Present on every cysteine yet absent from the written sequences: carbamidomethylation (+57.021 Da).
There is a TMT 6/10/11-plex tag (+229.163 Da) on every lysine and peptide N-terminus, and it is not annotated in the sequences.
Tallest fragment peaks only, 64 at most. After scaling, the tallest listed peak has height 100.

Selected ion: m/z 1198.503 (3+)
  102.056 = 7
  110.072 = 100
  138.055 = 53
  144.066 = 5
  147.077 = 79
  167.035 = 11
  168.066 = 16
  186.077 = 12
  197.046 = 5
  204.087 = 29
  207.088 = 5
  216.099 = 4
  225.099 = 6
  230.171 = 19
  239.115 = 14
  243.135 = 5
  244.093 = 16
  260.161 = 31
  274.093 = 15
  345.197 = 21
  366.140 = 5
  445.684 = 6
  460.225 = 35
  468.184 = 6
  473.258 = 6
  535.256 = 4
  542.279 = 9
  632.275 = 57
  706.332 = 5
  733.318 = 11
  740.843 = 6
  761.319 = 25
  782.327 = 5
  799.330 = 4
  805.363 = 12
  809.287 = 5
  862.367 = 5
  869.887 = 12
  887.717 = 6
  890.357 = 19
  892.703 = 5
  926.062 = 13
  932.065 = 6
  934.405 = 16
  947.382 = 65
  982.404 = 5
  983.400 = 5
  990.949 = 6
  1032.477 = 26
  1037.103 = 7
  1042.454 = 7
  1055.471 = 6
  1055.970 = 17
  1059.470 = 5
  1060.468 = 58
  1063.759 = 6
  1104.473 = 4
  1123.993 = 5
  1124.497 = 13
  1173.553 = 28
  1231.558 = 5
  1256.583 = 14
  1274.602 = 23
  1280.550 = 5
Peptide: DDGDEEGLLTHS[Phospho]EEELEHSQDTDAEDGALQ
ID confidence: secure
Modifications: phosphorylation on S12 | Elemental formula: C139[13C]4H219N37[15N]O68P | Theoretical neutral mass: 3592.4689 Da | Explained intensity: 75% | Backbone bonds with an ion: 15 of 29 | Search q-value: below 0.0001 | Source protein: RNA-binding protein Raly (Raly, Q64012) | Taxon: Mus musculus | Order taken from the database: G3-D4, S12-E15, L16-E17, H18-Q20, D21-A28
Labelled peaks:
110.072 → imm(H)
147.077 → y1
947.382 → b7
1060.468 → b8
632.275 → b4
460.225 → b2
260.161 → y2
1173.553 → b9
1032.477 → a8
761.319 → b5
1274.602 → b10
345.197 → b1
890.357 → b6
230.171 → tag ion
244.093 → internal QD
934.405 → b15-H3PO4++
239.115 → internal TH
1256.583 → b10-H2O
1124.497 → b18-H3PO4++ isotope
869.887 → b14-H3PO4++
805.363 → b13-H3PO4++
733.318 → a5
1042.454 → b8-H2O
102.056 → imm(E)
468.184 → internal HSQD
740.843 → b12-H3PO4++
1055.471 → b17-H3PO4++
990.949 → b16-H3PO4++
225.099 → internal HS
706.332 → b11++
1123.993 → b18-H3PO4++
862.367 → a6
1280.550 → b20++
207.088 → internal HS-H2O
983.400 → b15++
243.135 → y2-NH3
1231.558 → b20-H3PO4++
1104.473 → b17++
216.099 → internal SQ

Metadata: Source species: Mus musculus. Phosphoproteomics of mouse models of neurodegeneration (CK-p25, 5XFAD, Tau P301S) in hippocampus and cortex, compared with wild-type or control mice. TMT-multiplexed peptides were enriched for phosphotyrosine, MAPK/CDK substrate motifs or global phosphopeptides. The sample: method: TMT labelled, phosphopeptide enrichment, LC-MS/MS. enzyme=trypsin. Fragmentation was done with HCD.